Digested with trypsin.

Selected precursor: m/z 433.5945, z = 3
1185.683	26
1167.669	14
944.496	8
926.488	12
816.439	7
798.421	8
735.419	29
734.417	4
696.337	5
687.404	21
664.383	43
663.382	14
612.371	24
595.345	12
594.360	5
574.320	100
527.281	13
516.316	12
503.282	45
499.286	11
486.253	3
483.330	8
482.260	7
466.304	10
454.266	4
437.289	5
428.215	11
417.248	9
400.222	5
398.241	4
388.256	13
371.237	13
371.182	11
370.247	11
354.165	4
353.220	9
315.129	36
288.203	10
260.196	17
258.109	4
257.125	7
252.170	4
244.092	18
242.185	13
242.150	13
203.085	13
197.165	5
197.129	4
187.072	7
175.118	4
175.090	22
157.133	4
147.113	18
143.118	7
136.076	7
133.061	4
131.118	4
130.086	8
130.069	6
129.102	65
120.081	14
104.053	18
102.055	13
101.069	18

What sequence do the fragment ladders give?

Precursor m/z 433.5945, charge 3+, neutral mass 1297.762 Da.

y ions read from the C-terminal end; the starting point is water plus a proton (19.018):
y1 147.113: +128.095 = K
y2 260.196: +113.083 = L/I
y3 388.256: +128.060 = Q
y4 503.282: +115.026 = D
y5 574.320: +71.038 = A
y6 687.404: +113.084 = L/I
y7 816.439: +129.035 = E
y8 944.496: +128.057 = Q
y10 1185.683: +241.187 = possibly K + L/I
From the last y ion to the whole peptide (MH+): 113.09 = L/I

The b ladder begins at 1.007 (a proton) and is read from the N-terminus:
b2 242.185: +241.178 = possibly K + L/I
b4 483.330: +241.145 = possibly L/I + Q
b5 612.371: +129.041 = E

Across the two ladders, b 242.185 to the complement of y 1185.683: 128.09 = K
Across the two ladders, b 242.185 to the complement of y 944.496: 113.10 = L/I

Spectrum assigned to IKIQELADQIK (calc. 1297.761 Da). The ladders do not distinguish L from I.

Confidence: high, 99%
Marked peaks: y1 = 147.113; y2 = 260.196; y3 = 388.256; y4 = 503.282; y5 = 574.320; y6 = 687.404; y7 = 816.439; y8 = 944.496; y10 = 1185.683; b2 = 242.185; b4 = 483.330; b5 = 612.371; y1-H2O = 129.102; y1-NH3 = 130.086; y3-H2O = 370.247; y4-NH3 = 486.253; y8-H2O = 926.488; y10-H2O = 1167.669; b4-NH3 = 466.304; b5-H2O = 594.360; b5-NH3 = 595.345; internal-AD = 187.072; internal-IQ = 242.150; internal-DQ = 244.092; internal-QE = 258.109; internal-ADQ = 315.129; internal-LADQ = 428.215; internal-KIQE = 499.286; E immonium = 102.055